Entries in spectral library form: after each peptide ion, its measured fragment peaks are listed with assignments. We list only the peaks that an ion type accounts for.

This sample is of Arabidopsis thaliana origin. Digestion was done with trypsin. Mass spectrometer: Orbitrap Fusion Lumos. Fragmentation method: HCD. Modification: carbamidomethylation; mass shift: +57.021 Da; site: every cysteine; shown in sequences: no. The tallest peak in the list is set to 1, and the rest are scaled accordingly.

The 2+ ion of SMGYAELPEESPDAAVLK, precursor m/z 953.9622
1) 191.085; I=0.138 a2
2) 219.080; I=0.205 b2
3) 260.197; I=0.430 y2
4) 276.102; I=0.357 b3
5) 355.162; I=0.156 int PDAA
6) 356.147; I=0.151 int PEE
7) 443.181; I=0.216 int PEES
8) 501.342; I=0.190 y5
9) 621.239; I=0.117 b6-H2O
10) 626.330; I=0.127 y12-NH3²⁺
11) 639.248; I=0.107 b6
12) 713.421; I=0.280 y7
13) 800.455; I=0.180 y8
14) 801.457; I=0.183 y8 13C
15) 929.493; I=0.119 y9
16) 1155.591; I=1.000 y11
17) 1268.676; I=0.122 y12
Estimated probability: 99%

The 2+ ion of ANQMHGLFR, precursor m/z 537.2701
1) 110.071; I=0.505 Imm-H
2) 120.080; I=0.219 Imm-F
3) 175.118; I=0.394 y1
4) 186.087; I=0.250 b2
5) 308.171; I=0.327 int HGL
6) 314.145; I=0.349 b3
7) 315.179; I=0.250 y5²⁺
8) 436.219; I=0.326 y7-NH3²⁺
9) 444.729; I=0.171 y7²⁺
10) 492.292; I=0.589 y4
11) 501.749; I=0.226 y8²⁺
12) 629.354; I=1.000 y5
13) 760.395; I=0.561 y6
14) 888.453; I=0.333 y7
Estimated probability: 99%

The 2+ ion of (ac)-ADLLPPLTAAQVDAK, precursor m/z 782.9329
1) 147.113; I=0.086 y1
2) 201.124; I=0.074 y2-NH3
3) 218.150; I=0.087 y2
4) 229.082; I=0.114 b2
5) 308.198; I=0.156 int LPP
6) 314.172; I=0.315 a3
7) 342.167; I=0.647 b3
8) 421.282; I=0.132 int LLPP
9) 455.250; I=0.055 b4
10) 507.286; I=0.081 y10²⁺
11) 555.813; I=0.710 y11²⁺
12) 803.428; I=0.071 y8
13) 1013.561; I=0.150 y10
14) 1110.616; I=1.000 y11
Estimated probability: 99%